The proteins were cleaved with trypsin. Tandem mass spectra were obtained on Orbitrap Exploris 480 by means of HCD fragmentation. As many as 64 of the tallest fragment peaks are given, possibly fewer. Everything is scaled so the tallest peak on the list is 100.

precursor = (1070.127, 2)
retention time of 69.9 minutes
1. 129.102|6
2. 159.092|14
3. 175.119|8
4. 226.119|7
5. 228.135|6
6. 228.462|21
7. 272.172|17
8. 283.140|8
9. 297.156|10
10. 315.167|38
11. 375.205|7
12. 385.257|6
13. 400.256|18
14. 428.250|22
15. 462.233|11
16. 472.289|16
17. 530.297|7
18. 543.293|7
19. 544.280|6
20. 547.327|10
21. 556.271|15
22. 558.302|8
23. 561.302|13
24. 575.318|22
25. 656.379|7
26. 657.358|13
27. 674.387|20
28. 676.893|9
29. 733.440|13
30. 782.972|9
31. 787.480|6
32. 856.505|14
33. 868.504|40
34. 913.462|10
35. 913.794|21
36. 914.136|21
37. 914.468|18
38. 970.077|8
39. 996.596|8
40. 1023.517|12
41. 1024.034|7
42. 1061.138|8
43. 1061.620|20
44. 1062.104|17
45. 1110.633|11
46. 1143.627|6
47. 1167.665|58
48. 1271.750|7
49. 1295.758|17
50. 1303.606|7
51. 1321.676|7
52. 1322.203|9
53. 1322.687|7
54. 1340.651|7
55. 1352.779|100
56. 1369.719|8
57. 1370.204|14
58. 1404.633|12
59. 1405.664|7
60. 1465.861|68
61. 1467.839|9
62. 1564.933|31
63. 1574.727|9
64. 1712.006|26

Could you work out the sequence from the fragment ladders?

The precursor ion at m/z 1070.127 carries charge 2+, so its neutral mass is 2138.239 Da.

y ladder from the C-terminus, baseline water + proton = 19.018:
y1 175.119: +156.101 = R
y2 272.172: +97.053 = P
y3 385.257: +113.085 = L/I
y4 472.289: +87.032 = S
y ion 868.504: +396.215 = unidentified residues
y ion 996.596: +128.092 = K
y ion 1110.633: +114.037 = N
y ion 1167.665: +57.032 = G
y ion 1295.758: +128.093 = K
y ion 1352.779: +57.021 = G
y ion 1465.861: +113.082 = L/I
y ion 1564.933: +99.072 = V
y ion 1712.006: +147.073 = F
End of the y ladder to MH+: 427.24 = unidentified residues

Starting from a proton (1.007), the b series reads from the N-terminus:
b ion 315.167: +314.160 = tentatively K + W, order unknown
b ion 428.250: +113.083 = L/I
b ion 575.318: +147.068 = F
b ion 674.387: +99.069 = V
b ion 1271.750: +597.363 = unidentified residues

Sequence with mass gaps: <gap 314.160>LFVLGKGNK<gap 396.215>SLPR. L is written for L/I.

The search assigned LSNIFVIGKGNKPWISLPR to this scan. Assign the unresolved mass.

Gap 314.160 -> LSN (314.159)
Gap 396.215 -> PWI (396.216)
The peptide's calculated mass is 2138.236 Da.

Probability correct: 99%
Matched peaks:
immonium W 159.092
y1 175.119
internal-NI 228.135
y2 272.172
b3-H2O 297.156
b3 315.167
internal-NIF 375.205
y3 385.257
a4 400.256
b4 428.250
internal-SNIF 462.233
y4 472.289
a5 547.327
b5 575.318
b6-H2O 656.379
b6-NH3 657.358
b6 674.387
y12 2+ 676.893
y13 2+ 733.440
y14 2+ 782.972
y15 2+ 856.505
y7 868.504
y8 996.596
parent-NH3 2+ 1061.620
y9 1110.633
y10 1167.665
b12 1271.750
y11 1295.758
y12 1352.779
y13 1465.861
y14 1564.933
y15 1712.006